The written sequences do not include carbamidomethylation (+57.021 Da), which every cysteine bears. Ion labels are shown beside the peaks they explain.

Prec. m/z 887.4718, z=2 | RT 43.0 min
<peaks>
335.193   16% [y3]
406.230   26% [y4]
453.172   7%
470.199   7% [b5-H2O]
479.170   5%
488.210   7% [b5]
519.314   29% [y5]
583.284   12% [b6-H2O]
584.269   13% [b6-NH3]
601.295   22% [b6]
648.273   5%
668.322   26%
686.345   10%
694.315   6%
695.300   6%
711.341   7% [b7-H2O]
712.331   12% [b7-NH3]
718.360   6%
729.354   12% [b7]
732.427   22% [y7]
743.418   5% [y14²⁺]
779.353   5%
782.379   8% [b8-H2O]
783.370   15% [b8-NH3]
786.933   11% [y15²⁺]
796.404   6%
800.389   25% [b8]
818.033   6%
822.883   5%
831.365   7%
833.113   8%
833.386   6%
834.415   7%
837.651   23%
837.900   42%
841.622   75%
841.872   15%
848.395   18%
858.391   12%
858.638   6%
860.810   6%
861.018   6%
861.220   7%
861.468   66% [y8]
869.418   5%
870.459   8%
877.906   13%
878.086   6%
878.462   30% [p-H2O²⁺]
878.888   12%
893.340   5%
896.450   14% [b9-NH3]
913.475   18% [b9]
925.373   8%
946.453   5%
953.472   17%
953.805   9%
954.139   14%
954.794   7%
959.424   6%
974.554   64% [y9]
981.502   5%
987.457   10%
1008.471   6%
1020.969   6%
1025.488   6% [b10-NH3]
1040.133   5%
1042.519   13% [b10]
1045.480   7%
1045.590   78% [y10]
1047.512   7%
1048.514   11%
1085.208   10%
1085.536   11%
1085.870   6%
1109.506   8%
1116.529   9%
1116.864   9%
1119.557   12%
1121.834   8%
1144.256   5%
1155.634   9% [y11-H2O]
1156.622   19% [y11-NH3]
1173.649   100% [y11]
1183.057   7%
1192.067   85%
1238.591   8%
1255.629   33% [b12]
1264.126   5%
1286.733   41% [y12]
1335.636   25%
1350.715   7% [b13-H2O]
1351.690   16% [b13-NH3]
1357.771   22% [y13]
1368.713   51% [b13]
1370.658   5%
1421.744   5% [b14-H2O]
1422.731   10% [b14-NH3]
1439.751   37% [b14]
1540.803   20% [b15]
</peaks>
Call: SNSQAIQAIENVLATSK 0.99
Modified residues: none
Formula: C74H128N22O28
Explained intensity: 56%
Bonds covered: 13 of 16
Order not shown by the fragments: S1-N2, N11-V12, S16-K17

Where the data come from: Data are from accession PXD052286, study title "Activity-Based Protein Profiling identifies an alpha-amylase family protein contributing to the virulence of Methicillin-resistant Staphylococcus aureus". Sample origin: Staphylococcus aureus. Experimental condition: strain: USA300 JE2; material: cells; medium: tryptic soy agar with 100 mM MgCl2; time: 24 h growth; extract: streptavidin enrichment of probe-labelled proteins. For digestion, trypsin was used. Tandem mass spectra were obtained on LTQ Orbitrap by means of CID fragmentation.